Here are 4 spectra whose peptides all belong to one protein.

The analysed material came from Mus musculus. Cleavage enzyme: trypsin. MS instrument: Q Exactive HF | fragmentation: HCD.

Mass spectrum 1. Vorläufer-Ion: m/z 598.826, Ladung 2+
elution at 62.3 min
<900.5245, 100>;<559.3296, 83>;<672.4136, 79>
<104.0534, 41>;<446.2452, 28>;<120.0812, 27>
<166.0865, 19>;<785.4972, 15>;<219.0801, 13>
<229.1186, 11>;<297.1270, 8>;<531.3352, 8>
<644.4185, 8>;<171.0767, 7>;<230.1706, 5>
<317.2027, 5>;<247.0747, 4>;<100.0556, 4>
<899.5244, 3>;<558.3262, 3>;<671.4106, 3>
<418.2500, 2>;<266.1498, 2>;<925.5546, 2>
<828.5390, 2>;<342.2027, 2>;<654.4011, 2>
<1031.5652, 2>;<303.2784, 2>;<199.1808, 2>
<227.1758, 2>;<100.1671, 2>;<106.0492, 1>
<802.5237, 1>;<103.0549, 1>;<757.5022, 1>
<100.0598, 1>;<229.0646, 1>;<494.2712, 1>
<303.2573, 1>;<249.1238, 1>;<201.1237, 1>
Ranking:
#1 [TMT6plex]-SELILDMF [high, 99%]
Labelled peaks: y1 (166.0865), y2 (297.1270), b1 (317.2027), b2 (446.2452), b3 (559.3296), b4 (672.4136), b5 (785.4972), b6 (900.5245), b7 (1031.5652), b4-H2O (654.4011), a2 (418.2500), a3 (531.3352), a4 (644.4185), a5 (757.5022), int LI-CO (199.1808), int LD-CO (201.1237), int DM-CO (219.0801), int LI (227.1758), int LD (229.1186), int DM (247.0747), int ILD (342.2027), Imm-M (104.0534), Imm-F (120.0812), cleaved tag (230.1706)

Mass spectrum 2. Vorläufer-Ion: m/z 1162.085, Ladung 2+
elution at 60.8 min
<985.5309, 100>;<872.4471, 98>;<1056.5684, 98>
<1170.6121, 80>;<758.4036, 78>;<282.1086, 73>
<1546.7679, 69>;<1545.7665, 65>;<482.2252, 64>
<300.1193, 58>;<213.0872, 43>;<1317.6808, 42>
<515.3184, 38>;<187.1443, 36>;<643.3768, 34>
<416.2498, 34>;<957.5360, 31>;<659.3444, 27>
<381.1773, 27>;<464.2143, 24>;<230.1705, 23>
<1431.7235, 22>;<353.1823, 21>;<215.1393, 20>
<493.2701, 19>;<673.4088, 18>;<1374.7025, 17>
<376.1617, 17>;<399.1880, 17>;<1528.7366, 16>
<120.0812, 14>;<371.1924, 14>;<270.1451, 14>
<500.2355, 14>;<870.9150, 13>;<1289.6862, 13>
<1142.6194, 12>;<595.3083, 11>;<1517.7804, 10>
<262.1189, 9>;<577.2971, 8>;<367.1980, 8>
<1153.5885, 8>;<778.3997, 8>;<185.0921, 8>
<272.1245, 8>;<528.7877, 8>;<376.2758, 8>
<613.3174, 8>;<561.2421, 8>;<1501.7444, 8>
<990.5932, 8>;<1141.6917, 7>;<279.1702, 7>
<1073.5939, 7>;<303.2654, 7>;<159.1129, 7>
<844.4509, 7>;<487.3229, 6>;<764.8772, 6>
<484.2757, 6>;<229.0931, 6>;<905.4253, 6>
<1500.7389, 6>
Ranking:
#1 [TMT6plex]-WVQDNIANFGGNPDSVTIF [high, 99%]
Labelled peaks: y2 (279.1702), y7 (778.3997), b1 (416.2498), b2 (515.3184), b3 (643.3768), b4 (758.4036), b5 (872.4471), b6 (985.5309), b7 (1056.5684), b8 (1170.6121), b9 (1317.6808), b10 (1374.7025), b11 (1431.7235), b12 (1545.7665), b12-NH3 (1528.7366), a2 (487.3229), a5 (844.4509), a6 (957.5360), a8 (1142.6194), a9 (1289.6862), a12 (1517.7804), int PD-CO (185.0921), int TI-CO (187.1443), int PD (213.0872), int TI (215.1393), int GGN (229.0931), int NF (262.1189), int PDS-H2O (282.1086), int PDS (300.1193), int NFGG (376.1617), int PDSV (399.1880), int PDSVT (500.2355), int PDSVTI (613.3174), Imm-F (120.0812), cleaved tag (230.1705), b12 isotope (1546.7679)

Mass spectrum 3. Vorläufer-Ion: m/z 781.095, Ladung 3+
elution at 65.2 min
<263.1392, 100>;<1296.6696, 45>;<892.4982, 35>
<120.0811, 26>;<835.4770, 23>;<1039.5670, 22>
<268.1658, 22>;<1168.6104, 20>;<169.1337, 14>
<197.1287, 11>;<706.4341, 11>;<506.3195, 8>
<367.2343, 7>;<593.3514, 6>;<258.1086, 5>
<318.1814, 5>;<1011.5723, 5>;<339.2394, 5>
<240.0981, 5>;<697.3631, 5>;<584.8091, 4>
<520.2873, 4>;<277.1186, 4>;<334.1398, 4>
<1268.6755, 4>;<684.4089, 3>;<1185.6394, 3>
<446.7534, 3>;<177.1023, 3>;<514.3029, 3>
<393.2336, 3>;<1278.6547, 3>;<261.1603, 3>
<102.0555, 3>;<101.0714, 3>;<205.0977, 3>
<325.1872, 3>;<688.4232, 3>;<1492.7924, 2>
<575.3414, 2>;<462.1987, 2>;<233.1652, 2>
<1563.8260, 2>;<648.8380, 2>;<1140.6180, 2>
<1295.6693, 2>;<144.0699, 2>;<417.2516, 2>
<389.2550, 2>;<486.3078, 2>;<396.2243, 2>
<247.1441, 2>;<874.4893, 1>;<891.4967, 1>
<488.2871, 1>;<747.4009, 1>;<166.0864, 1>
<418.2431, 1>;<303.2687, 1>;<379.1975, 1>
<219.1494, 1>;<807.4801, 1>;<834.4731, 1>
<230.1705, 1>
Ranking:
#1 [TMT6plex]-YISLEGFEQPVAVFLGVPF [high, 99%]
Labelled peaks: y1 (166.0864), y2 (263.1392), b1 (393.2336), b2 (506.3195), b3 (593.3514), b4 (706.4341), b5 (835.4770), b6 (892.4982), b7 (1039.5670), b8 (1168.6104), b9 (1296.6696), b11 (1492.7924), b12 (1563.8260), b3-H2O (575.3414), b4-H2O (688.4232), b6-H2O (874.4893), b9-H2O (1278.6547), a5 (807.4801), a7 (1011.5723), a8 (1140.6180), a9 (1268.6755), int PV-CO (169.1337), int GF-CO (177.1023), int PV (197.1287), int GF (205.0977), int VF-CO (219.1494), int FL-CO (233.1652), int EQ-H2O (240.0981), int VF (247.1441), int EQ (258.1086), int FL (261.1603), int PVA (268.1658), int FE (277.1186), int AVF (318.1814), int QPV (325.1872), int EGF (334.1398), int PVAV (367.2343), int QPVA (396.2243), int VAVF (417.2516), int GFEQ (462.1987), int PVAVF (514.3029), Imm-Q (101.0714), Imm-E (102.0555), Imm-F (120.0811), cleaved tag (230.1705)

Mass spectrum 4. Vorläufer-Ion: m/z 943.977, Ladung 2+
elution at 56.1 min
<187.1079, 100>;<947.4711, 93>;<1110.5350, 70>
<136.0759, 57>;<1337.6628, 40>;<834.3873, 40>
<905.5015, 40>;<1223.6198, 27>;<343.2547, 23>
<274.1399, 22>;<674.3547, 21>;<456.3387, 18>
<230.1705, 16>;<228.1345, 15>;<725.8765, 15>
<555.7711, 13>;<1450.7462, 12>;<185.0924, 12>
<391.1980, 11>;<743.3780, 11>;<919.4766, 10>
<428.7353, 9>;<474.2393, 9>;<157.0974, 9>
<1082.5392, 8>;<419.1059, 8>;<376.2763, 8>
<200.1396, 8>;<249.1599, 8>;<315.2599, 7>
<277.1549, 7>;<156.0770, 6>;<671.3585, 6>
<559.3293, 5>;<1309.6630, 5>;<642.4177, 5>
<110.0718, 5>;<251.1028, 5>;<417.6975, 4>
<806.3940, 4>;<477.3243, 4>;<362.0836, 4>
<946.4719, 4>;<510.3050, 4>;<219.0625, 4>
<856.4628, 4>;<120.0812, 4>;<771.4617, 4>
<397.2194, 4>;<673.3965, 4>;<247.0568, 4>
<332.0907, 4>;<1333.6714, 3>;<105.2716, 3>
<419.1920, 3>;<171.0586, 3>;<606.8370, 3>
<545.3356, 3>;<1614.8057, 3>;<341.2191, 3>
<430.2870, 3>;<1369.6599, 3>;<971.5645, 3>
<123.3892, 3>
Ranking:
#1 [TMT6plex]-ISEDC[Carbamidomethyl]LYLNIYSPA [high, 99%]
Labelled peaks: y2 (187.1079), y3 (274.1399), b1 (343.2547), b2 (430.2870), b3 (559.3293), b4 (674.3547), b5 (834.3873), b6 (947.4711), b7 (1110.5350), b8 (1223.6198), b9 (1337.6628), b10 (1450.7462), y4-H2O (419.1920), a1 (315.2599), a5 (806.3940), a6 (919.4766), a7 (1082.5392), a9 (1309.6630), int SP-CO (157.0974), int SP (185.0924), int LN-CO (200.1396), int LN (228.1345), int LY-CO (249.1599), int YS (251.1028), int LY (277.1549), int LNI (341.2191), int YLN (391.1980), Imm-Y (136.0759), cleaved tag (230.1705)

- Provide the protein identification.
  Carboxylesterase 1C (Ces1c, P23953).

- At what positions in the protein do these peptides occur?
  YISLEGFEQPVAVFLGVPF (37-55), ISEDCLYLNIYSPA (112-125), WVQDNIANFGGNPDSVTIF (200-218), SELILDMF (401-408).

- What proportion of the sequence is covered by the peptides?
  They account for 60 of the protein's 554 residues (11%).